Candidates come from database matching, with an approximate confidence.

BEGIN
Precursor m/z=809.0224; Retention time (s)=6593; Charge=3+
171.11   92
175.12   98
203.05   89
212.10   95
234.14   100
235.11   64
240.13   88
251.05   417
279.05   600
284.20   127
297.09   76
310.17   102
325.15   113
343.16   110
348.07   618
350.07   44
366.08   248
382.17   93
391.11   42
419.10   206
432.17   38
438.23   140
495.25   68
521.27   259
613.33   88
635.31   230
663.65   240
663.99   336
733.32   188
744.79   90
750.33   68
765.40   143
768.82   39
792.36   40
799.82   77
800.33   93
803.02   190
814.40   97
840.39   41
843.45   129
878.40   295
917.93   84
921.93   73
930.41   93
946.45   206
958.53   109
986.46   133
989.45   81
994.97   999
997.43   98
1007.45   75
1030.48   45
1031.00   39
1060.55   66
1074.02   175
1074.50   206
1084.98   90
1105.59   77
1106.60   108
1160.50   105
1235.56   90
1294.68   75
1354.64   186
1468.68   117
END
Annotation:
| m/z | ion |
|---|---|
| 212.10 | int NP |
| 251.05 | a2 |
| 279.05 | b2 |
| 310.17 | y2 |
| 343.16 | int IDN |
| 348.07 | b3-H2O |
| 366.08 | b3 |
| 419.10 | b4-H2O |
| 521.27 | y4 |
| 635.31 | y5 |
| 733.32 | y6-NH3 |
| 750.33 | y6 |
| 765.40 | y12²⁺ |
| 803.02 | precursor-H2O³⁺ |
| 843.45 | y14²⁺ |
| 917.93 | y15²⁺ |
| 946.45 | y16²⁺ |
| 986.46 | y17-NH3²⁺ |
| 994.97 | y17²⁺ |
| 1030.48 | y18²⁺ |
| 1074.02 | y19²⁺ |
Top candidate: C[Methylthio]ESAPGC[Methylthio]GVWQRPVIDNPNYK
Match probability: 99%
Modifications: methylthio (MMTS) blocking on C1 and methylthio (MMTS) blocking on C7; Elemental formula: C103H157N29O31S4; Calculated monoisotopic mass: 2424.0483 Da; Precursor mass error: -1.2 ppm; Cleavages seen: 11 of 20; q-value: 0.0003; Protein: Calnexin (CANX, P27824); Residues: 360-380; Organism: Homo sapiens

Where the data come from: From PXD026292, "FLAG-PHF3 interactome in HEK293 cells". The sample material stems from Homo sapiens. Experimental condition: strain: HEK293T; material: cells (anti-FLAG immunoprecipitate); time: 48 h after transfection; extract: glycine eluate, trypsin digest. Protein digestion was performed with trypsin. These are HCD spectra acquired on Q Exactive.